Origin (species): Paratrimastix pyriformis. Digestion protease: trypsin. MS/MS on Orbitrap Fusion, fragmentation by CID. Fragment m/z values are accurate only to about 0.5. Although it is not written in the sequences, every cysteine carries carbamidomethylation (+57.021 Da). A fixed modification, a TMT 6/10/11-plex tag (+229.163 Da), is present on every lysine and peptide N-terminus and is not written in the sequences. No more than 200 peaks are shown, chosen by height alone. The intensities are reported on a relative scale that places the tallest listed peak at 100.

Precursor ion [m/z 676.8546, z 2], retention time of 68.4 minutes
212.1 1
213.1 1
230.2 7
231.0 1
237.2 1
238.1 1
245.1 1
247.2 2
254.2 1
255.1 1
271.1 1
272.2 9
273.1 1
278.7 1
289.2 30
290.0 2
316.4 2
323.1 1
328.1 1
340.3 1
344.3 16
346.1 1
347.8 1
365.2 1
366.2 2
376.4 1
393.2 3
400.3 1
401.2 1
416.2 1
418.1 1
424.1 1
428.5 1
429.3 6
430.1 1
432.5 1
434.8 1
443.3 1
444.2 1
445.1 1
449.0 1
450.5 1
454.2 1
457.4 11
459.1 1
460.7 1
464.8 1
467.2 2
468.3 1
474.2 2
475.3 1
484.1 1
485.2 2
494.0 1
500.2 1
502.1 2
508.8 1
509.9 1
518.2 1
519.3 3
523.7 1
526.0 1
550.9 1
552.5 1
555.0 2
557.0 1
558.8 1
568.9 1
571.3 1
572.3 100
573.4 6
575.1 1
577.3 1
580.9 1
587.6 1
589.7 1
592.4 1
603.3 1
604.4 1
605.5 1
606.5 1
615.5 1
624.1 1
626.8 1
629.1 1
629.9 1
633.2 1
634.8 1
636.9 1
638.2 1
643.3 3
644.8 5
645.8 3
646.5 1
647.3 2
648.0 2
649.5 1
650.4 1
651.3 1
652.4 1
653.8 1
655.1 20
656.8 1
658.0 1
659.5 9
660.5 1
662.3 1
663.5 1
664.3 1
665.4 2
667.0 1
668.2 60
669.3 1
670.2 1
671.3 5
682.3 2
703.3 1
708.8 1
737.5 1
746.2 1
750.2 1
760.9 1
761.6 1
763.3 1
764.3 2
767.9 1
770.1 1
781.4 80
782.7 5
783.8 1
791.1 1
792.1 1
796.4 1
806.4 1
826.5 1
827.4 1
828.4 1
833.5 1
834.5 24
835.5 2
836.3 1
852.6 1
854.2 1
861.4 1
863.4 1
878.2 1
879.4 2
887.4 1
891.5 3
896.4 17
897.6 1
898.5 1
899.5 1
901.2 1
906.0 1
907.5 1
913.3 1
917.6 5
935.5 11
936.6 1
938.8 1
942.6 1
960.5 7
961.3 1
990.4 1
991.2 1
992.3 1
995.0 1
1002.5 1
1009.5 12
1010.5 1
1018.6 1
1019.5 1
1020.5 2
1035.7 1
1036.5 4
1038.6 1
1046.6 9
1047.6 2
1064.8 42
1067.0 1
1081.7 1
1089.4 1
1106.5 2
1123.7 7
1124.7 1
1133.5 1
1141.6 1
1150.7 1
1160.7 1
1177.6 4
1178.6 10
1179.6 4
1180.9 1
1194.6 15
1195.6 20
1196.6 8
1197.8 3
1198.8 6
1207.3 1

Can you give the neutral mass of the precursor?
The value is 1351.695 Da, the product of (m/z − 1.00728) and 2.

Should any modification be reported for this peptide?
No modification to report.

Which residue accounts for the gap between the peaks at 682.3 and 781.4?
The spacing of 99.1 matches valine (V), whose residue mass is 99.1.

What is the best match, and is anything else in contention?
* NIDVYTENR (firm)

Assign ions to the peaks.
{"272.2": "y2-NH3", "289.2": "y2", "344.3": "b1", "429.3": "a2", "457.4": "b2", "519.3": "y4", "572.3": "b3", "573.4": "b3 isotope", "668.2": "precursor-H2O 2+", "671.3": "b4", "682.3": "y5", "764.3": "y6-NH3", "781.4": "y6", "834.5": "b5", "835.5": "b5 isotope", "879.4": "y7-NH3", "896.4": "y7", "897.6": "y7 isotope", "917.6": "b6-H2O", "935.5": "b6", "936.6": "b6 isotope", "1009.5": "y8", "1010.5": "y8 isotope", "1046.6": "b7-H2O", "1064.8": "b7", "1178.6": "b8", "1179.6": "b8 isotope"}

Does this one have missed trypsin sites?
The peptide contains none.

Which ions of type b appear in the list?
b1, b2, b3, b4, b5, b6, b7 and b8.

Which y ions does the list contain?
y2, y4, y5, y6, y7 and y8.